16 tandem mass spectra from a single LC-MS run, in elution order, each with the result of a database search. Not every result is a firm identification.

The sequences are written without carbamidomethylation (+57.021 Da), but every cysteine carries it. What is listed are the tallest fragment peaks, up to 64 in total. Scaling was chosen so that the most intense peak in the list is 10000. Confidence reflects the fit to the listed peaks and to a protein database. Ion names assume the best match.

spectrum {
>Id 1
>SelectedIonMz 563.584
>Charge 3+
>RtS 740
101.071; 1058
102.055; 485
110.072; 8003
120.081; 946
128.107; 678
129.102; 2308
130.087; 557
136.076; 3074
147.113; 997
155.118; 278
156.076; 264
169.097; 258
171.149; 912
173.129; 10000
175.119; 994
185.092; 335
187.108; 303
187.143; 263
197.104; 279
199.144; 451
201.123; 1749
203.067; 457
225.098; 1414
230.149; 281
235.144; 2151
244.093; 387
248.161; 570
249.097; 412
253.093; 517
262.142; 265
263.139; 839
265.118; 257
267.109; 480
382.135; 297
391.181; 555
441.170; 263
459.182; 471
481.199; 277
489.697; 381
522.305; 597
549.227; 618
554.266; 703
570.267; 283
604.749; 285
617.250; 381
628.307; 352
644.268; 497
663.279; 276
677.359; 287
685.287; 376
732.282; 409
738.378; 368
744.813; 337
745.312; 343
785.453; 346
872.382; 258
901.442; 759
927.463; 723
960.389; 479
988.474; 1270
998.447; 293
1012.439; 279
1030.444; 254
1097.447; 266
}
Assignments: 459.182 y4, 617.250 y6, 732.282 y7, 960.389 y9, 1097.447 y10, 549.227 y10 2+, 663.279 y12 2+, 744.813 y13 2+, 201.123 b2, 102.055 y1-H2O, 441.170 y4-H2O, 604.749 y11-H2O 2+, 173.129 a2, 197.104 int(HS-CO), 203.067 int(SD), 225.098 int(HS), 235.144 int(VY-CO), 249.097 int(EH-H2O), 253.093 int(HD), 263.139 int(VY), 267.109 int(EH), 382.135 int(EHD), 110.072 immonium H, 136.076 immonium Y, 745.312 y13 2+ isotope
Potential peptides:
1. TVYVEHDIDGTHSDT (90%)

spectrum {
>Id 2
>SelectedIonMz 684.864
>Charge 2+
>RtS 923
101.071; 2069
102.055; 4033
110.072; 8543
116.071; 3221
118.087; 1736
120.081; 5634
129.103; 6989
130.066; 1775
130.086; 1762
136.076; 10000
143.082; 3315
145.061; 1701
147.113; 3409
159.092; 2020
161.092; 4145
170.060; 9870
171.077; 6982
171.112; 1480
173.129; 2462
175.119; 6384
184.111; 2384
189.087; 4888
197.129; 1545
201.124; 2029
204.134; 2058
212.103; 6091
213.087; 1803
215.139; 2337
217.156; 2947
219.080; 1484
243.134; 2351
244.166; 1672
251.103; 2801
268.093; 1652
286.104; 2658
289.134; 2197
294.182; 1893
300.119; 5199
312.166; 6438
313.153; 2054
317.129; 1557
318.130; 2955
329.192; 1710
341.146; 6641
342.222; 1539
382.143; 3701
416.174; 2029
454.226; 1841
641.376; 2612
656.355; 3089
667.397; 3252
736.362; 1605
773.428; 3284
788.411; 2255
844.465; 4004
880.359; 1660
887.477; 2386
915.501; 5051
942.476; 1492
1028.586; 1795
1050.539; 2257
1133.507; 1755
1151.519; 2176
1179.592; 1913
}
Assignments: 175.119 y1, 773.428 y8, 844.465 y9, 915.501 y10, 1028.586 y11, 212.103 b2, 341.146 b3, 454.226 b4, 184.111 a2, 313.153 a3, 101.071 immonium Q, 102.055 immonium E
Potential peptides:
1. PNELAASGAALQAR (90%)

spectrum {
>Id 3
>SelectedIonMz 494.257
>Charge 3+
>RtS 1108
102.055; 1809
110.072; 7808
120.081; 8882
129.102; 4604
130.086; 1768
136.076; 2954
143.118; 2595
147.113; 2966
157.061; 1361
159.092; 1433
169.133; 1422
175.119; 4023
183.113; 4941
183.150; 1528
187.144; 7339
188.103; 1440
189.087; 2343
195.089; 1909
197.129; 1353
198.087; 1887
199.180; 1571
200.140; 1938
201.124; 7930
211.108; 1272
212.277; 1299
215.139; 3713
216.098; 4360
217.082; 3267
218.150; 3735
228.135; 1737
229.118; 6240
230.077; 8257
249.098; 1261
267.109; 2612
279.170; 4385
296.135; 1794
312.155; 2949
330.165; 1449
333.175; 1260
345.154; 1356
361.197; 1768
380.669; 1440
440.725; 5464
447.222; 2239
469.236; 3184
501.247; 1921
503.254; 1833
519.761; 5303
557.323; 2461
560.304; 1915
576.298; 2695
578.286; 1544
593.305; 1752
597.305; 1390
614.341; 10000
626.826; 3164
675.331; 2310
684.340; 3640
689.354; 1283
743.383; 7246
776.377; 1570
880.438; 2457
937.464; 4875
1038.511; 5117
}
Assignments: 175.119 y1, 361.197 y2, 557.323 y4, 614.341 y5, 743.383 y6, 880.438 y7, 440.725 y7 2+, 937.464 y8, 469.236 y8 2+, 1038.511 y9, 519.761 y9 2+, 576.298 y10 2+, 626.826 y11 2+, 684.340 y12 2+, 229.118 b2, 330.165 b3, 675.331 y12-H2O 2+, 211.108 b2-H2O, 312.155 b3-H2O, 201.124 a2, 169.133 int(PV-CO), 187.144 int(TL-CO), 189.087 int(DT-CO), 195.089 int(GH), 197.129 int(PV), 215.139 int(TL), 217.082 int(DT), 249.098 int(HE-H2O), 267.109 int(HE), 296.135 int(TGH), 102.055 immonium E, 110.072 immonium H, 159.092 immonium W
Potential peptides:
1. IDTLTGHEGPVWR (99%)

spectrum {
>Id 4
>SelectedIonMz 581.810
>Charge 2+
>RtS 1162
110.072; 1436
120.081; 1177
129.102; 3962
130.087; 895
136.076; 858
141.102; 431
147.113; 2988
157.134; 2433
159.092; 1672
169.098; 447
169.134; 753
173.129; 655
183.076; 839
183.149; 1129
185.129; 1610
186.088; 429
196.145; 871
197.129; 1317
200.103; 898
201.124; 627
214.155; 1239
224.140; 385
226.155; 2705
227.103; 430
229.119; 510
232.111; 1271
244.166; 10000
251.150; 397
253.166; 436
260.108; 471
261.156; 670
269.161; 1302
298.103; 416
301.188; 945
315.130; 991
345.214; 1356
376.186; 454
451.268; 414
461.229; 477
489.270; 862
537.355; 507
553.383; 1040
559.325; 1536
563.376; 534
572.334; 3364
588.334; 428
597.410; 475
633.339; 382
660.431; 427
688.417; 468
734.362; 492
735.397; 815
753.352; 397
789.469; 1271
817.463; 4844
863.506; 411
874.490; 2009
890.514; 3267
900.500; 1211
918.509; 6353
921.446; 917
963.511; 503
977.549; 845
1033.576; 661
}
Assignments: 147.113 y1, 261.156 y2, 489.270 y4, 588.334 y5, 735.397 y6, 963.511 y8, 200.103 b2, 315.130 b3, 129.102 y1-H2O, 130.087 y1-NH3, 183.076 b2-NH3, 298.103 b3-NH3, 120.081 immonium F
Potential peptides:
1. AQDIFVVENK (90%)

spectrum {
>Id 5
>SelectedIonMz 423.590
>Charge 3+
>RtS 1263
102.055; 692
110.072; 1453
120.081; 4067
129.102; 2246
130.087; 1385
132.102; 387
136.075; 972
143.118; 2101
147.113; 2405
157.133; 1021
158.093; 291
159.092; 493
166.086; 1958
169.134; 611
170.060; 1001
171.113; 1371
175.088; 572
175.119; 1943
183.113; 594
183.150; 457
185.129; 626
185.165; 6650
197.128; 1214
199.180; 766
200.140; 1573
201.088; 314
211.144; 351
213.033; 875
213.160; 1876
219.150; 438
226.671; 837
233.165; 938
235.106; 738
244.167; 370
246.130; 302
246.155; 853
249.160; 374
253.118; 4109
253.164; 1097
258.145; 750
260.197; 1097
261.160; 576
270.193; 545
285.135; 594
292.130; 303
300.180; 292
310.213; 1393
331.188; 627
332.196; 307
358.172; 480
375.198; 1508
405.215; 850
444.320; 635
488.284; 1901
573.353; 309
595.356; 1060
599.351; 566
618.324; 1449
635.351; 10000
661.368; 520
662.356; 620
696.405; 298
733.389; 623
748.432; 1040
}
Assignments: 147.113 y1, 260.197 y2, 444.320 y4, 270.193 b2, 595.356 b5, 696.405 b6, 129.102 y1-H2O, 130.087 y1-NH3, 253.164 b2-NH3, 175.119 b3-H2O 2+, 102.055 immonium E
Potential peptides:
1. IRPLDTEAIIK (90%)

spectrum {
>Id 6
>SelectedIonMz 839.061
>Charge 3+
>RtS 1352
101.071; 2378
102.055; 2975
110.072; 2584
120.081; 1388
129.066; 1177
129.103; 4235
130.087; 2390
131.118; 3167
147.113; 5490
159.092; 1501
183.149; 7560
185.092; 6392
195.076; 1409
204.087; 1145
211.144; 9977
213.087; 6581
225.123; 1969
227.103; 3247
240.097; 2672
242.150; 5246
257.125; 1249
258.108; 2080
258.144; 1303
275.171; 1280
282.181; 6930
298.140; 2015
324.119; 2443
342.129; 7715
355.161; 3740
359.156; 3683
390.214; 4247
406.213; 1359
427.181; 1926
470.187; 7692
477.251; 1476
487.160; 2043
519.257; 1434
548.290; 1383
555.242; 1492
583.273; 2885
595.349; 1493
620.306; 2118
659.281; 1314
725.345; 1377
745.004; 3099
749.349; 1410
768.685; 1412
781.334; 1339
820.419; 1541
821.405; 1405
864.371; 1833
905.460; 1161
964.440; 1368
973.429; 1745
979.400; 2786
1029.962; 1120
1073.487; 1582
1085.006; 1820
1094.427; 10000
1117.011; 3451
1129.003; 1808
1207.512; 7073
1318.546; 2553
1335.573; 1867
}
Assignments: 147.113 y1, 275.171 y2, 406.213 y3, 477.251 y4, 548.290 y5, 973.429 y17 2+, 1029.962 y18 2+, 1073.487 y19 2+, 242.150 b2, 129.103 y1-H2O, 130.087 y1-NH3, 258.144 y2-NH3, 1129.003 y20-NH3 2+, 225.123 b2-NH3, 101.071 immonium Q, 102.055 immonium E, 110.072 immonium H
Potential peptides:
1. LQQSIEEDEDHVQSTDIAAMQK (90%)

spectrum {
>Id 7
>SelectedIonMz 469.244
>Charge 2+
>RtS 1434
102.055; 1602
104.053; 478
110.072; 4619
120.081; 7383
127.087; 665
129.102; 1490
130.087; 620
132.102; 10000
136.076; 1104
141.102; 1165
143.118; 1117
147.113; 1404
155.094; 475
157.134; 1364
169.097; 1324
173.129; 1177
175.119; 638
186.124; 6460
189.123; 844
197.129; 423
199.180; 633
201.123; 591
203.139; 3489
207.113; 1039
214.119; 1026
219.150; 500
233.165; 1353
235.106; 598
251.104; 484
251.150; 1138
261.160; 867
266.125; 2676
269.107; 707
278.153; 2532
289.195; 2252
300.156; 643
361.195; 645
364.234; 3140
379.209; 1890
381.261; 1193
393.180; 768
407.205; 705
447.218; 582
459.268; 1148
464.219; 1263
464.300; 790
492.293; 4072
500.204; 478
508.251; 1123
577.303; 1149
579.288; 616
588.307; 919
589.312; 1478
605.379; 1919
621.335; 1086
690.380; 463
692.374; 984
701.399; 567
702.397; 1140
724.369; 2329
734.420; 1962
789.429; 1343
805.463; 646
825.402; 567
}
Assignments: 147.113 y1, 278.153 y2, 393.180 y3, 464.219 y4, 577.303 y5, 724.369 y6, 214.119 b2, 129.102 y1-H2O, 130.087 y1-NH3, 186.124 a2, 300.156 int(LAD), 104.053 immonium M, 120.081 immonium F
Potential peptides:
1. NVFLADMK (95%)

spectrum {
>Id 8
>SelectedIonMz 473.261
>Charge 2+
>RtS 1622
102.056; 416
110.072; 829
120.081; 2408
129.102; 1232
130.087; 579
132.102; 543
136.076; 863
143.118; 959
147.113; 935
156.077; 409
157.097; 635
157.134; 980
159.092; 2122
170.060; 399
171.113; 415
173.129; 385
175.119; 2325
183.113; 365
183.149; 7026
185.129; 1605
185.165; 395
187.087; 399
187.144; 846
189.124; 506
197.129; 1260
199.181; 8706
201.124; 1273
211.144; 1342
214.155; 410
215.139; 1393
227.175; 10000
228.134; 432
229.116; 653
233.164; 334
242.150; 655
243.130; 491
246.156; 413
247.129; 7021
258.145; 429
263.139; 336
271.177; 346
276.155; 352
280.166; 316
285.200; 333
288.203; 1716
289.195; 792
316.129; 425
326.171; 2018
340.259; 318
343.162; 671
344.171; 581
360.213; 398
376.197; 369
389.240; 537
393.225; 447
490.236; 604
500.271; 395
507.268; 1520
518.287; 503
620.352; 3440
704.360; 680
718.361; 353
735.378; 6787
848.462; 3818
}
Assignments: 175.119 y1, 246.156 y2, 393.225 y3, 507.268 y4, 620.352 y5, 735.378 y6, 848.462 y7, 211.144 b2, 326.171 b3, 376.197 y3-NH3, 490.236 y4-NH3, 183.149 a2, 343.162 int(DIN), 120.081 immonium F
Potential peptides:
1. PLDINFAR (99%)

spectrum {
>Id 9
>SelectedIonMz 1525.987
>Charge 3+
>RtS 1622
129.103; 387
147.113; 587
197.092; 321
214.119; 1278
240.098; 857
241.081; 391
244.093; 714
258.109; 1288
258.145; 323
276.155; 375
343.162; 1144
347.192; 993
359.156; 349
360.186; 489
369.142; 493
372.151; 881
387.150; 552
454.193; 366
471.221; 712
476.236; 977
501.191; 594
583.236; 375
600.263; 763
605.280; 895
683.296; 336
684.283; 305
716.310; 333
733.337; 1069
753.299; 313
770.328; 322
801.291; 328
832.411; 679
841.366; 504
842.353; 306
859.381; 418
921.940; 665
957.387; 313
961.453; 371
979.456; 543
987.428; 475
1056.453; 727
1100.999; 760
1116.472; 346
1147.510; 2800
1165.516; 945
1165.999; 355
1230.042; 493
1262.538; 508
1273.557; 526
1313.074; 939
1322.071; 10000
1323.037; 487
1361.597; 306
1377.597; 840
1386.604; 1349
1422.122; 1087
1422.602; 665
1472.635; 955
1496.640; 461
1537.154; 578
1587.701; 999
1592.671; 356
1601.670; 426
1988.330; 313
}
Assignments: 147.113 y1, 276.155 y2, 347.192 y3, 476.236 y4, 605.280 y5, 733.337 y6, 832.411 y7, 961.453 y8, 1147.510 y10, 1262.538 y11, 1361.597 y12, 1587.701 y14, 921.940 y16 2+, 979.456 y17 2+, 1100.999 y19 2+, 1165.516 y20 2+, 1230.042 y21 2+, 1273.557 y22 2+, 1322.071 y23 2+, 1386.604 y24 2+, 1422.122 y25 2+, 1472.635 y26 2+, 1537.154 y27 2+, 1601.670 y28 2+, 1988.330 y35 2+, 214.119 b2, 343.162 b3, 471.221 b4, 600.263 b5, 859.381 b8, 987.428 b9, 1116.472 b10, 129.103 y1-H2O, 258.145 y2-H2O, 716.310 y6-NH3, 1313.074 y23-H2O 2+, 1377.597 y24-H2O 2+, 1592.671 y28-H2O 2+, 197.092 b2-NH3, 454.193 b4-NH3, 583.236 b5-NH3, 683.296 b6-H2O, 684.283 b6-NH3, 770.328 b7-H2O, 841.366 b8-H2O, 842.353 b8-NH3, 240.098 int(EQ-H2O), 244.093 int(NE), 258.109 int(EQ), 359.156 int(QET), 369.142 int(EQE-H2O), 372.151 int(NEQ), 387.150 int(EQE), 501.191 int(NEQE)
Potential peptides:
1. VNEQETSAQEQEEETAEPSEENEDRVPEVDGEEVQEEAEK as its M+1 isotope (98%)

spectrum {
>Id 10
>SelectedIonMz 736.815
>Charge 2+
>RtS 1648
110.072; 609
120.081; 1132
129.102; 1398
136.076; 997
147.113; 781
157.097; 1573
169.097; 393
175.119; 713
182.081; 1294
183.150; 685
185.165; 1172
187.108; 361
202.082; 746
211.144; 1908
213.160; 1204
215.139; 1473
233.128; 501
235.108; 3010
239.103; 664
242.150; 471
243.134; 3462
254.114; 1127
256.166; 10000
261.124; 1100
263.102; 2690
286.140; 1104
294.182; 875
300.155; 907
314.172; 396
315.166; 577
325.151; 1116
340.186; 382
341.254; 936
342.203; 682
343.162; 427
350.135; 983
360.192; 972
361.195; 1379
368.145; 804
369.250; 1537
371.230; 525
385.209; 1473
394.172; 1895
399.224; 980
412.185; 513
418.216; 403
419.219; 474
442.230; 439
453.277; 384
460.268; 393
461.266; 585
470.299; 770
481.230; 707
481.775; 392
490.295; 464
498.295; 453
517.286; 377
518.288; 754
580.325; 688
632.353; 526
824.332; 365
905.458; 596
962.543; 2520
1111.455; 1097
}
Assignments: 147.113 y1, 294.182 y2, 1111.455 y10, 263.102 b2, 129.102 y1-H2O, 235.108 a2, 120.081 immonium F
Potential peptides:
1. DFVSAENADDDFK (75%)

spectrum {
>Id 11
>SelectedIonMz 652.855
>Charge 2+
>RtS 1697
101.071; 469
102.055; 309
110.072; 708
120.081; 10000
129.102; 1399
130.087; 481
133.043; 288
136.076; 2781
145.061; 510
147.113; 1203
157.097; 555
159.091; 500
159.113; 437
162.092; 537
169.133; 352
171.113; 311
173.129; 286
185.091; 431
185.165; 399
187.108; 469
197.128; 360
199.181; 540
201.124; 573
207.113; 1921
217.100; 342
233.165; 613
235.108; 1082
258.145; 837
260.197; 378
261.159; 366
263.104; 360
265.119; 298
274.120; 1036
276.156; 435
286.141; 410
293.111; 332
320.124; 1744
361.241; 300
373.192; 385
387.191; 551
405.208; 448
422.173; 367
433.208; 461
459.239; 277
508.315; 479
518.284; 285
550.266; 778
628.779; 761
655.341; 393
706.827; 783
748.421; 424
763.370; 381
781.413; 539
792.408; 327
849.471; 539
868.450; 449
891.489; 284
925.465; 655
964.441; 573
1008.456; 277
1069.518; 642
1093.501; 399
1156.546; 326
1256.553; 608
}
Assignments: 147.113 y1, 260.197 y2, 748.421 y7, 849.471 y8, 129.102 y1-H2O, 130.087 y1-NH3, 101.071 a2
Potential peptides:
1. GAVDLTSVSQSIK (75%)

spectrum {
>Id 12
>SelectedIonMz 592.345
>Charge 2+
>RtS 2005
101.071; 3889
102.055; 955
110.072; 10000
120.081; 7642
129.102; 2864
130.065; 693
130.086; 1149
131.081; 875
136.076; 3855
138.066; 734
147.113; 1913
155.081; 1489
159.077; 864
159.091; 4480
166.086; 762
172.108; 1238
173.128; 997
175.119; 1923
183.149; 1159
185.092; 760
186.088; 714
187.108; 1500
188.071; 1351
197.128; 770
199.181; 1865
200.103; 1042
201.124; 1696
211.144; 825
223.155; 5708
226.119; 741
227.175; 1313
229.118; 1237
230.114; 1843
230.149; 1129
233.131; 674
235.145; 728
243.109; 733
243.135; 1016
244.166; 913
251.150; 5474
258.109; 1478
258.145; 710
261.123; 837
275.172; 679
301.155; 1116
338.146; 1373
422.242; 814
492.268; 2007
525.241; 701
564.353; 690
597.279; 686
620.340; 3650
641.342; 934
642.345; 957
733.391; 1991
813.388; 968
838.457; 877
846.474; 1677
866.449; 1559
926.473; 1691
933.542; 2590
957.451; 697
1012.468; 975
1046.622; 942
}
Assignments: 147.113 y1, 275.172 y3, 422.242 y4, 620.340 y6, 933.542 y9, 1046.622 y10, 251.150 b2, 564.353 b5, 129.102 y1-H2O, 130.086 y1-NH3, 201.124 y2-NH3, 258.145 y3-NH3, 223.155 a2, 110.072 immonium H, 120.081 immonium F
Potential peptides:
1. HLSLLPTFGAK (99%)

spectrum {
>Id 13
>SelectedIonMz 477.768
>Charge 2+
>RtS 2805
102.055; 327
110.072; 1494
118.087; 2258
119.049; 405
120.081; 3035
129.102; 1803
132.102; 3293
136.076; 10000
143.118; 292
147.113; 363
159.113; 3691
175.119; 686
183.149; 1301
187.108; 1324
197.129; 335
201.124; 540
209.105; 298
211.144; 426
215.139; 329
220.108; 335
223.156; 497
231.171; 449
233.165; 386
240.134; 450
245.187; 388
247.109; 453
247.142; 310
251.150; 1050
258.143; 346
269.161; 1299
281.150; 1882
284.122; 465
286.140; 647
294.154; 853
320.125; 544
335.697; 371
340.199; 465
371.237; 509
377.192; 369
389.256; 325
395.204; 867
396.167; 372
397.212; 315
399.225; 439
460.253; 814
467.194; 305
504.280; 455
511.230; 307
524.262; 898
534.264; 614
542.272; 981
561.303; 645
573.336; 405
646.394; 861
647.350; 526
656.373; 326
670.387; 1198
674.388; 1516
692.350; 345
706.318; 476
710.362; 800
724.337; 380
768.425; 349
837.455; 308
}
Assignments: 118.087 y1, 281.150 y2, 389.256 b3, 504.280 b4, 561.303 b5, 674.388 b6, 837.455 b7, 656.373 b6-H2O, 646.394 a6, 286.140 int(LDG), 399.225 int(LDGI), 120.081 immonium F, 136.076 immonium Y
Potential peptides:
1. KFLDGIYV (98%)

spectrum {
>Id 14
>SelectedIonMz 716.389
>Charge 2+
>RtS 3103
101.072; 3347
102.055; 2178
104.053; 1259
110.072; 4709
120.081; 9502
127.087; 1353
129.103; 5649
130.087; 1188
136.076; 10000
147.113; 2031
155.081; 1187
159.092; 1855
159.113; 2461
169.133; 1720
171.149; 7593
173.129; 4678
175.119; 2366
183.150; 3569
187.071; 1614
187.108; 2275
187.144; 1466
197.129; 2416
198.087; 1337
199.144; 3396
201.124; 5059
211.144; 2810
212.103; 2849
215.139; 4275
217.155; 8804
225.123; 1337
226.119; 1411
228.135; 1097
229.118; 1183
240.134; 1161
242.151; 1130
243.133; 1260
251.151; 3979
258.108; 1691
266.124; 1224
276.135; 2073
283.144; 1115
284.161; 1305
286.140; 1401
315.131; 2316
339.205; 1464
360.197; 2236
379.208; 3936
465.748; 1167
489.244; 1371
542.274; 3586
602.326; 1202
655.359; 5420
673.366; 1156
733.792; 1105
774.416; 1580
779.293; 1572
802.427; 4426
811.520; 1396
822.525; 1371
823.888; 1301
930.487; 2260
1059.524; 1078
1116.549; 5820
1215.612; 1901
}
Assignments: 217.155 y2, 251.151 b2, 379.208 b3, 542.274 b4, 655.359 b5, 802.427 b6, 930.487 b7, 465.748 b7 2+, 1059.524 b8, 1116.549 b9, 1215.612 b10, 199.144 y2-H2O, 286.140 int(EGV), 315.131 int(QEG), 101.072 immonium Q, 102.055 immonium E, 110.072 immonium H, 120.081 immonium F, 136.076 immonium Y
Potential peptides:
1. IHQYLFQEGVVV (90%)

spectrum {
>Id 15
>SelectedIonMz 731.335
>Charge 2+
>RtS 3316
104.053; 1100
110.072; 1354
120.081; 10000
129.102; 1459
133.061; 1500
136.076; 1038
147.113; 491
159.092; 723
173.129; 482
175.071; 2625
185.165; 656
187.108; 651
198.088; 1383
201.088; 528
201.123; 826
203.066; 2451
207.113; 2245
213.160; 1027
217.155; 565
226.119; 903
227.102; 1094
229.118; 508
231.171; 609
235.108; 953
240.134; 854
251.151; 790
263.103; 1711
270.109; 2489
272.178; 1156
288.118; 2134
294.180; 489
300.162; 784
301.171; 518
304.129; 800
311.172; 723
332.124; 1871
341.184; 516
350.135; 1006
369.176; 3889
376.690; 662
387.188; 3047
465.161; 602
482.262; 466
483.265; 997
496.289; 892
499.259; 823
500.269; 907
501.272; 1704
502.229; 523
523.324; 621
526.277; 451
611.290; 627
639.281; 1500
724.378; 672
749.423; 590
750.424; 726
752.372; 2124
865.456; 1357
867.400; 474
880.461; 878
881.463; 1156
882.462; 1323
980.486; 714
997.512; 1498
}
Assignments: 133.061 y1, 496.289 y4, 997.512 y8, 499.259 y8 2+, 203.066 b2, 350.135 b3, 465.161 b4, 229.118 y2-NH3, 980.486 y8-NH3, 332.124 b3-H2O, 175.071 a2, 502.229 int(PEFQ), 526.277 int(FQHL), 752.372 int(PEFQHL), 110.072 immonium H, 120.081 immonium F
Potential peptides:
1. DSFDPEFQHLLN (75%)

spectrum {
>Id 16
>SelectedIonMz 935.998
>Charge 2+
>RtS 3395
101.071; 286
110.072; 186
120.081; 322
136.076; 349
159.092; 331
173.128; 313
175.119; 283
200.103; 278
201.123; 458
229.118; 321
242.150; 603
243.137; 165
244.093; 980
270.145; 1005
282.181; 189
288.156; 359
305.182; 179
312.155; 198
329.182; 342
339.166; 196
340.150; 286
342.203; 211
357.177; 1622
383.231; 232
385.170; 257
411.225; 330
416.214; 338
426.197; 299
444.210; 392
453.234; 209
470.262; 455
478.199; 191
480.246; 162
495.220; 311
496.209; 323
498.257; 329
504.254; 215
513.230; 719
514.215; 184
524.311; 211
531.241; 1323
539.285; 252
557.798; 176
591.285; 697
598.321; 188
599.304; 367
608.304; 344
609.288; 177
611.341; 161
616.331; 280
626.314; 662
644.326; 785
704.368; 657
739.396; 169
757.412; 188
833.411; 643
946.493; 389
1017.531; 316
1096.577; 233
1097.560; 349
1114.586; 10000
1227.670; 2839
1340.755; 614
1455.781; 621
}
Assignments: 175.119 y1, 504.254 y4, 591.285 y5, 704.368 y6, 833.411 y7, 946.493 y8, 1017.531 y9, 1114.586 y10, 557.798 y10 2+, 1227.670 y11, 1340.755 y12, 1455.781 y13, 288.156 b3, 416.214 b4, 531.241 b5, 644.326 b6, 757.412 b7, 1096.577 y10-H2O, 1097.560 y10-NH3, 270.145 b3-H2O, 513.230 b5-H2O, 514.215 b5-NH3, 626.314 b6-H2O, 739.396 b7-H2O, 616.331 a6, 173.128 int(SI-CO), 201.123 int(SI), 229.118 int(DI), 242.150 int(IQ), 244.093 int(QD), 282.181 int(LPA), 329.182 int(SIQ), 342.203 int(DIL), 357.177 int(IQD), 411.225 int(PALE), 444.210 int(SIQD), 470.262 int(IQDI), 524.311 int(PALEI), 611.341 int(PALEIS), 101.071 immonium Q
Potential peptides:
1. SSIQDILPALEISNQSR (99%)

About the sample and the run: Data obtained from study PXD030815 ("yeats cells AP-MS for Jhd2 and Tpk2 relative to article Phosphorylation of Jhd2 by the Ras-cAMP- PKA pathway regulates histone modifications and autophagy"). The sample was prepared from Saccharomyces cerevisiae. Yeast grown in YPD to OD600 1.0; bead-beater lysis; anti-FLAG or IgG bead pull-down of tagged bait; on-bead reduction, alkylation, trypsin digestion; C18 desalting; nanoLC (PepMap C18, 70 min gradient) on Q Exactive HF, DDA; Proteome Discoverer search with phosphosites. Sample conditions: material: affinity-purified protein complexes from cell lysate; medium: YPD rich medium; time: grown to OD600 1.0; extract: anti-FLAG or IgG bead affinity purification, on-bead trypsin digest. Digestion: trypsin. The spectra come from Q Exactive HF, and fragmentation was by HCD.